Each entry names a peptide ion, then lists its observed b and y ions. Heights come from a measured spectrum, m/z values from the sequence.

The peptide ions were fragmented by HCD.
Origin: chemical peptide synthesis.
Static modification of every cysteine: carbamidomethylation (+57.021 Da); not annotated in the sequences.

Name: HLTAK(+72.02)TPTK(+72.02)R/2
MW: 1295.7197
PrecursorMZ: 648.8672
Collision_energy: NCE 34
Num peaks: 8
175.119 336 y1
251.150 627 b2
573.336 99 y4
674.383 114 y5
874.499 40 y6
945.536 239 y7
1046.584 999 y8
1159.668 212 y9

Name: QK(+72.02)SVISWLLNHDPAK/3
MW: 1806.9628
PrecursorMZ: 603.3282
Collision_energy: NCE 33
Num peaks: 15
147.113 487 y1
218.150 182 y2
258.145 143 b4²⁺
315.203 999 y3
329.182 185 b2
547.293 135 y9²⁺
567.289 158 y5
590.809 233 y10²⁺
647.351 103 y11²⁺
681.331 409 y6
740.401 195 y13²⁺
794.416 586 y7
907.500 333 y8
1093.579 139 y9
1180.611 341 y10

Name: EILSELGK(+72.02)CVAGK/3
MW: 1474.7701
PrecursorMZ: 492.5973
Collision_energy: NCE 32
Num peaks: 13
147.113 999 y1
204.134 740 y2
243.134 647 b2
275.171 644 y3
356.218 163 b3
374.240 281 y4
443.250 85 b4
534.270 86 y5
551.776 83 b9²⁺
572.293 285 b5
636.829 110 b11²⁺
791.408 404 y7
942.514 50 b8

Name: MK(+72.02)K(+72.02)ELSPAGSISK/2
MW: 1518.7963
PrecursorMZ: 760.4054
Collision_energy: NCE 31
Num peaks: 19
147.113 468 y1
234.145 210 y2
332.164 962 b2
347.229 47 y3
430.248 21 y9²⁺
434.261 69 y4
491.282 197 y5
515.268 22 b8²⁺
532.280 461 b3
594.827 16 y11²⁺
659.372 999 y7
661.323 212 b4
746.404 489 y8
774.407 13 b5
859.488 419 y9
988.531 429 y10
1173.582 17 b10
1188.647 546 y11
1388.763 9 y12

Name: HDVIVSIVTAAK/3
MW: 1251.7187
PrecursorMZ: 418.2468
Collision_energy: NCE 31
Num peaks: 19
127.050 15 b2²⁺
145.097 47 y3²⁺
147.113 470 y1
195.621 21 y4²⁺
218.150 325 y2
233.126 32 b4²⁺
253.093 266 b2
289.187 224 y3
326.177 72 b6²⁺
352.162 601 b3
390.235 639 y4
465.246 999 b4
489.303 814 y5
518.295 64 b10²⁺
564.314 379 b5
602.387 193 y6
651.346 174 b6
689.419 588 y7
788.488 26 y8

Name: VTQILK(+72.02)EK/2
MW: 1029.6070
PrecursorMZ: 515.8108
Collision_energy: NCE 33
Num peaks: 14
147.113 178 y1
201.123 373 b2
276.155 211 y2
295.181 52 y4²⁺
329.182 126 b3
415.753 27 y6²⁺
442.266 60 b4
466.277 50 y7²⁺
476.271 679 y3
555.350 43 b5
589.356 913 y4
702.440 999 y5
830.498 592 y6
931.546 460 y7

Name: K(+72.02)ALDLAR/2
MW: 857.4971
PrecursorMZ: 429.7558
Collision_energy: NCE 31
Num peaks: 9
175.119 264 y1
246.156 60 y2
272.160 311 b2
359.240 249 y3
385.245 88 b3
474.267 696 y4
500.271 21 b4
587.351 999 y5
658.388 615 y6

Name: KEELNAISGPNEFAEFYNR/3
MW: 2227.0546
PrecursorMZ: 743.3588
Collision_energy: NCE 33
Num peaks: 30
175.119 210 y1
258.145 54 b2
289.162 122 y2
300.150 16 y4²⁺
307.661 10 b5²⁺
343.179 19 b6²⁺
387.187 71 b3
443.237 22 b8²⁺
452.225 255 y3
500.271 70 b4
599.294 545 y4
614.314 77 b5
641.817 93 b12²⁺
643.794 56 y10²⁺
672.304 14 y11²⁺
685.352 313 b6
728.336 610 y5
798.436 282 b7
799.373 999 y6
885.468 121 b8
921.444 12 y16²⁺
942.489 204 b9
946.442 617 y7
1075.484 218 y8
1153.585 63 b11
1189.527 128 y9
1282.627 122 b12
1286.580 60 y10
1343.601 48 y11
1430.634 137 y12

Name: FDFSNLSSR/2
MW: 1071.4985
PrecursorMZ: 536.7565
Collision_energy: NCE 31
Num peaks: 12
175.119 999 y1
263.103 165 b2
349.183 73 y3
410.171 54 b3
462.267 100 y4
463.222 6 y8²⁺
576.310 106 y5
663.342 290 y6
724.330 22 b6
810.410 213 y7
811.362 2 b7
925.437 87 y8

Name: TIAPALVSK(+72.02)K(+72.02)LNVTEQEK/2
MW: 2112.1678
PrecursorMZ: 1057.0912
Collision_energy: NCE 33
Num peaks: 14
147.113 170 y1
215.139 342 b2
286.176 99 b3
404.214 115 y3
533.257 168 y4
634.304 383 y5
733.373 155 y6
847.416 398 y7
960.500 380 y8
1160.616 403 y9
1360.732 244 y10
1447.764 999 y11
1546.832 385 y12
1659.916 149 y13